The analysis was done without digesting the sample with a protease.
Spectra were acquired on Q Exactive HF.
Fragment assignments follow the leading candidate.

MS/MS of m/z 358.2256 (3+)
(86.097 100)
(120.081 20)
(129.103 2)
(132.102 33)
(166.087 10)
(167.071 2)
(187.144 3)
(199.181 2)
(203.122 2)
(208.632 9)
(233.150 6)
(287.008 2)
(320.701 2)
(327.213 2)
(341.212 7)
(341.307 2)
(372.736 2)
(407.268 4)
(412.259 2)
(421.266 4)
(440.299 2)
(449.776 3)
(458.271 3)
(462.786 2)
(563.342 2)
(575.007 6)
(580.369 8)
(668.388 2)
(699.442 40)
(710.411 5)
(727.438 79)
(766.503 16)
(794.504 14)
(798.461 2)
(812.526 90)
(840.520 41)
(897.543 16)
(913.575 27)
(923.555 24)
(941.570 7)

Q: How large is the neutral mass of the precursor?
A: 1071.655 Da, i.e. (m/z − 1.00728) × 3.

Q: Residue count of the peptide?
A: The peptide has 9 residues.

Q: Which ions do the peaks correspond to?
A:
  132.102 y1 +I
  233.150 y2 +T
  580.369 b5
  727.438 b6 +F
  840.520 b7 +I
  941.570 b8 +T
  449.776 y8-18^2
  563.342 b5-17
  710.411 b6-17
  923.555 b8-18
  699.442 a6
  812.526 a7
  913.575 a8
  327.213 int. RGL
  86.097 immonium L/I
  120.081 immonium F

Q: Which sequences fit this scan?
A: RPRGLFITI
Estimated confidence: secure, 99%

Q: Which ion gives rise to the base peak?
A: At m/z 86.097: immonium L/I, corresponding to the immonium ion of leucine or isoleucine.

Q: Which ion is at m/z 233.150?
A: Identity of m/z 233.150: y2 - the last 2 residues (TI), charge 1+.

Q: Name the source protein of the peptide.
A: NADP-dependent malic enzyme, mitochondrial (ME3, Q16798), residues 154 to 162.

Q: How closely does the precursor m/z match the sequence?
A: m/z calculated: 358.2257. Resulting error: -0.3 ppm.